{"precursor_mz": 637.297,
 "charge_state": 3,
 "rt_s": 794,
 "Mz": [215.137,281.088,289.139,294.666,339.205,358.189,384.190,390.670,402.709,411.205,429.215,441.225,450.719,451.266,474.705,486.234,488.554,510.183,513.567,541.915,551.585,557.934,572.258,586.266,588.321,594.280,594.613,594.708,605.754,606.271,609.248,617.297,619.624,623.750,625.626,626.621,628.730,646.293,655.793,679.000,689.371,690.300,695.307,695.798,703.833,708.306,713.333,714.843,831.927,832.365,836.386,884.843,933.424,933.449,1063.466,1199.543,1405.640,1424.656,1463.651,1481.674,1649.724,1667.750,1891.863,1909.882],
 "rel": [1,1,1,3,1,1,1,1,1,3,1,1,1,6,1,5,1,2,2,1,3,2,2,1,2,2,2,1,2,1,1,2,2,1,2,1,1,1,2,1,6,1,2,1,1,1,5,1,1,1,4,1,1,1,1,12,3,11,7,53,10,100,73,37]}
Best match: EIWGPQHEEDTHYLR [almost certain]
Formula: C85H120N24O27
Calculated mass: 1908.8755 Da
Matched intensity: 62%
Bond coverage: 8 of 14
Protein match: Two component transcriptional regulator, winged helix family (Amuc_0828, B2UQC6)
Neutral mass: 1908.869 Da
Labelled peaks: a2 215.137; y4^2+ 294.666; b3-H2O 411.205; b3 429.215; y3 451.266; b4 486.234; y4 588.321; y10-NH3^2+ 655.793; y5 689.371; y11-H2O^2+ 703.833; y7 933.449; y9 1199.543; y11 1424.656; y12-H2O 1463.651; y12 1481.674; y13 1667.750; p 1909.882

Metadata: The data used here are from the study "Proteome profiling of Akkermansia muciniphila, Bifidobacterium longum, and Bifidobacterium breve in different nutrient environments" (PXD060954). The sample was sourced from Akkermansia muciniphila ATCC BAA-835. Sample details: strain: ATCC BAA-835; treatment: monoculture; medium: BHI base medium; material: cell pellet; time: 24 h. Proteolysis was carried out with trypsin. Data were collected on timsTOF Pro.